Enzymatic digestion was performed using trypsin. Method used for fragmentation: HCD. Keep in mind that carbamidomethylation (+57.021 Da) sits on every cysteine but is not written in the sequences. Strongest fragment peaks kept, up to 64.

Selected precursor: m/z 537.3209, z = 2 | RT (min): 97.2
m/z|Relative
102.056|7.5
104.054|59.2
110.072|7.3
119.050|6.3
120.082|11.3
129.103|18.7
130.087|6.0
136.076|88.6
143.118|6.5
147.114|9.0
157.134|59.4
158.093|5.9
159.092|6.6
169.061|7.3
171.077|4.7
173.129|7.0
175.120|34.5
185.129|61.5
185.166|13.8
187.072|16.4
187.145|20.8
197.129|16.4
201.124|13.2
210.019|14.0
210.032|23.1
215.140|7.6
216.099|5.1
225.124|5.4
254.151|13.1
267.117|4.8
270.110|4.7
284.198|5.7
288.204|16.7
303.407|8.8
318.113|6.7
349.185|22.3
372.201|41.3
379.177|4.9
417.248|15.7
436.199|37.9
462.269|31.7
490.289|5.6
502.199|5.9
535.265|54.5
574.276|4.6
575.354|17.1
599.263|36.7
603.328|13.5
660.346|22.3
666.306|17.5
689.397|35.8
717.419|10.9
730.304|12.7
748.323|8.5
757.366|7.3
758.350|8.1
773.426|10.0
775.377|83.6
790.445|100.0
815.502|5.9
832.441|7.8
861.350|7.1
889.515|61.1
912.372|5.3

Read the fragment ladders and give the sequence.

The uncharged mass of the precursor at m/z 537.3209 (2+) is 1072.627 Da.

y ions in order from the C-terminus, measured from water plus a proton (19.018):
y1 175.120: +156.102 = R
y3 349.185: +174.065 = a mass that would fit S + S
y4 462.269: +113.084 = L/I
y5 575.354: +113.085 = L/I
y6 689.397: +114.043 = N
y7 790.445: +101.048 = T
y8 889.515: +99.070 = V
Gap between the last y ion and the whole peptide (MH+): 184.12 = a mass that would fit A + L/I

The b-ion series, read from the N-terminus, with a start of 1.007 (one proton):
b2 185.129: +184.122 = a mass that would fit A + L/I
b3 284.198: +99.069 = V

That gives [184.122 Da]VTNLL[174.065 Da]R; these steps do not settle the rest. L = Leu or Ile.

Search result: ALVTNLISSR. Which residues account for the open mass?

AL weighs 184.121, for the gap of 184.122.
SS weighs 174.064, for the gap of 174.065.
Calculated mass 1072.624 Da; observed 1072.627 Da.

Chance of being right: 0.99
What each peak is: y(1) +R 175.120, y(3) +SS 349.185, y(4) +I 462.269, y(5) +L 575.354, y(6) +N 689.397, y(7) +T 790.445, y(8) +V 889.515, b(2) +AL 185.129, b(3) +V 284.198, y(1)-17 158.093, a(2) 157.134
Likely co-fragmented peptide: EGIDGWEIR [z=2] - b(2) 187.072, y(2) 288.204, y(3) 417.248, y(4) 603.328, y(5) 660.346, y(6) 775.377